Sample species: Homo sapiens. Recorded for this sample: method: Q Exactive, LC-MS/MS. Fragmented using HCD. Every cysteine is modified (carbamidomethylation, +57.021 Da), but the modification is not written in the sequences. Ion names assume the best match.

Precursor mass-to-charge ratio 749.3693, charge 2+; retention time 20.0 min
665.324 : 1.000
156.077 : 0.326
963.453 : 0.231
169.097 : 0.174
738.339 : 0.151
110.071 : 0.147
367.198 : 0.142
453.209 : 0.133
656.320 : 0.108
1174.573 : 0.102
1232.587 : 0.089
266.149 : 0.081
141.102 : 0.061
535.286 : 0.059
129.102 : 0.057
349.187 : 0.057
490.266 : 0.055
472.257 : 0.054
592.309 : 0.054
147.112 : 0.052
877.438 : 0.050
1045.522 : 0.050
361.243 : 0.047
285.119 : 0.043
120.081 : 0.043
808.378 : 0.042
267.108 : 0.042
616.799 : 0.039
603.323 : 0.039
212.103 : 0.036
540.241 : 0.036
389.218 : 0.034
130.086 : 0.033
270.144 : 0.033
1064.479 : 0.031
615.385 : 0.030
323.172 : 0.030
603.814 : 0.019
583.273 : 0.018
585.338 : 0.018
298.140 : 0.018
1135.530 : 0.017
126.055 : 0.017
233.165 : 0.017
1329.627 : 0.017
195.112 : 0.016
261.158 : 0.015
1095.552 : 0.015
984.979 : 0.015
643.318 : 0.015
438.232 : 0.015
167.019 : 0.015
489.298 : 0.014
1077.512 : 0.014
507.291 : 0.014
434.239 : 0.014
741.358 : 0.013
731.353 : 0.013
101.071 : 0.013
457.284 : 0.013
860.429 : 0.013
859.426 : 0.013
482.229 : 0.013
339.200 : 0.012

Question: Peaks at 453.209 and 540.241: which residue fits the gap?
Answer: That is a gap of 87.032, so it matches serine (S) (residue mass 87.032).

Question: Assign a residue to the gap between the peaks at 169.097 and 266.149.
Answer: A difference of 97.052 is observed; it matches proline (P), residue mass 97.053.

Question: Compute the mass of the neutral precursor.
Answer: The value is 1496.724 Da, the product of (m/z − 1.00728) and 2.

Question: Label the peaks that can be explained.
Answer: 156.077 (y1 +H), 285.119 (y2 +E), 453.209 (y4 +PA), 540.241 (y5 +S), 738.339 (y7 +PT), 963.453 (y10 +PGA), 482.229 (y10^2), 1135.530 (y12 +AT), 1232.587 (y13 +P), 616.799 (y13^2), 665.324 (y14^2 +P), 169.097 (b2 +PA), 266.149 (b3 +P), 434.239 (b5 +PA), 535.286 (b6 +T), 1045.522 (b12), 267.108 (y2-H2O), 656.320 (y14-H2O^2), 141.102 (a2), 507.291 (a6), 195.112 (int. PP), 270.144 (int. PAT), 298.140 (int. PAE), 323.172 (int. PGAP), 367.198 (int. PPAT), 583.273 (int. PTSPAE), 110.071 (imm. H)

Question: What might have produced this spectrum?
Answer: PAPPATPGAPTSPAEH
Conf.: confident

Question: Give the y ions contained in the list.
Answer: y1, y2, y4, y5, y7, y10, y12, y13 and y14.

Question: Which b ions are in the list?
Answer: b2, b3, b5, b6 and b12.

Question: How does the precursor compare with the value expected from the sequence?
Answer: The m/z calculates to 749.3703, so the error is -1.3 ppm.

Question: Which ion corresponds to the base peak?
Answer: That's y14^2 at m/z 665.324, in other words the last 14 residues (PPATPGAPTSPAEH), charge 2+.